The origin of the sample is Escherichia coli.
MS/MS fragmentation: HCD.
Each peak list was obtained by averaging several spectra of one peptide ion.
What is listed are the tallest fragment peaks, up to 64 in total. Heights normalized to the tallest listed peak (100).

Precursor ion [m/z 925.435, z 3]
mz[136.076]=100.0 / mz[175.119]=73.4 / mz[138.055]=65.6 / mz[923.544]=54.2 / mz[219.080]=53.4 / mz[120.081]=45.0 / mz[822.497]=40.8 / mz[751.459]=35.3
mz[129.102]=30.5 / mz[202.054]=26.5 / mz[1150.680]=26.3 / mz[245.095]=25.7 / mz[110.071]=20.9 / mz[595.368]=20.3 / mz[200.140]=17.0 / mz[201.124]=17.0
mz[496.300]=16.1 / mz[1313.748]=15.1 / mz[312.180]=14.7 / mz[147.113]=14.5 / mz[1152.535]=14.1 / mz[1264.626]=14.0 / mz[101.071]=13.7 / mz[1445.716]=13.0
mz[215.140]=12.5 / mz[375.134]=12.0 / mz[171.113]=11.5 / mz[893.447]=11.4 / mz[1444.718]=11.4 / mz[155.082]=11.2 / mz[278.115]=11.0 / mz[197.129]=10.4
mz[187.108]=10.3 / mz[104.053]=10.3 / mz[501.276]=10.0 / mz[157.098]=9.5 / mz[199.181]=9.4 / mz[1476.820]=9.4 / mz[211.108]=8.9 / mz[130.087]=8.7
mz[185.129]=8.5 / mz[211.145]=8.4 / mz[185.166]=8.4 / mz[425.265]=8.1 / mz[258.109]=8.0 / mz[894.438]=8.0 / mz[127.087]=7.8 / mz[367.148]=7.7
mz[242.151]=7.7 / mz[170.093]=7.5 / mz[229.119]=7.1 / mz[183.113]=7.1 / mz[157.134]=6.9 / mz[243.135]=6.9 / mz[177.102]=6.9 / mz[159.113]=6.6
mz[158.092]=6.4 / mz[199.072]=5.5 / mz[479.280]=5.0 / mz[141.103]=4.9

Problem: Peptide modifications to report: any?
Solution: Yes, it is modified: oxidation on M2.

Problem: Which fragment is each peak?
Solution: {"175.119": "y1", "312.180": "y2", "425.265": "y3", "496.300": "y4", "595.368": "y5", "751.459": "y7", "822.497": "y8", "923.544": "y9", "1150.680": "y11", "1313.748": "y12", "219.080": "b2", "158.092": "y1-NH3", "479.280": "y4-NH3", "155.082": "b2-CH4SO", "129.102": "int. GV-CO", "157.098": "int. GV", "157.134": "int. AL-CO", "159.113": "int. SV-CO", "171.113": "int. VA", "185.129": "int. AL", "187.108": "int. SV", "197.129": "int. LT-H2O", "215.140": "int. LT", "278.115": "int. YN", "375.134": "int. MQD", "101.071": "imm Q", "104.053": "imm M", "110.071": "imm H", "120.081": "imm F", "136.076": "imm Y"}

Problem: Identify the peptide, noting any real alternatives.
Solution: AM(ox)MQDAGFESVDYYNLTAGVVALHR
Match confidence: almost certain, 98%

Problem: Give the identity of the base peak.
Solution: The ion imm Y gives the peak at m/z 136.076; it corresponds to the immonium ion of tyrosine.

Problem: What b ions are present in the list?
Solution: b2.

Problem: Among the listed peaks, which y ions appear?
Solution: y1, y2, y3, y4, y5, y7, y8, y9, y11 and y12.